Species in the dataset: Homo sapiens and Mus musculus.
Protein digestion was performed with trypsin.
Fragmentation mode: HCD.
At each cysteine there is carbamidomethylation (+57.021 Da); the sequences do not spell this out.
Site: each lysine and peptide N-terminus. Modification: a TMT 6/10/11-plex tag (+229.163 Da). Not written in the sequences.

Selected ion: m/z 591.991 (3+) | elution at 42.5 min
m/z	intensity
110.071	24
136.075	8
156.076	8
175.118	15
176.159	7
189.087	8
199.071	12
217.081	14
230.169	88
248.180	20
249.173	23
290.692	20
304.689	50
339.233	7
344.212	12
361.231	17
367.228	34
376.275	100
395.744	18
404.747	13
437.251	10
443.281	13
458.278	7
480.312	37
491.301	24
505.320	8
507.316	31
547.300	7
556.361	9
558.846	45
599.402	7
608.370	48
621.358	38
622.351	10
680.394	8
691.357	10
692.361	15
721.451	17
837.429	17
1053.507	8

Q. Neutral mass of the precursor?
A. 1772.951 Da; that is (m/z − 1.00728) times 3.

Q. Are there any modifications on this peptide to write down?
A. No, nothing to report.

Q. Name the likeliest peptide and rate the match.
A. HLQLSESENMK
Est. probability: 0.99

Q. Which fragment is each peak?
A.
| m/z | ion |
|---|---|
| 110.071 | imm(H) |
| 189.087 | int SE-CO |
| 199.071 | int SE-H2O |
| 217.081 | int SE |
| 230.169 | cleaved tag |
| 304.689 | b3++ |
| 339.233 | a1 |
| 361.231 | b4++ |
| 367.228 | b1 |
| 376.275 | y1 |
| 395.744 | b5-H2O++ |
| 404.747 | b5++ |
| 480.312 | b2 |
| 507.316 | y2 |
| 608.370 | b3 |
| 621.358 | y3 |
| 721.451 | b4 |
| 837.429 | y5 |
| 1053.507 | y7 |

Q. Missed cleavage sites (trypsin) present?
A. None.

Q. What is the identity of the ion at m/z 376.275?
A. The peak at m/z 376.275 is assigned to y1, which represents the last residue (K), charge 1+.

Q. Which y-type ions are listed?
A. y1, y2, y3, y5 and y7.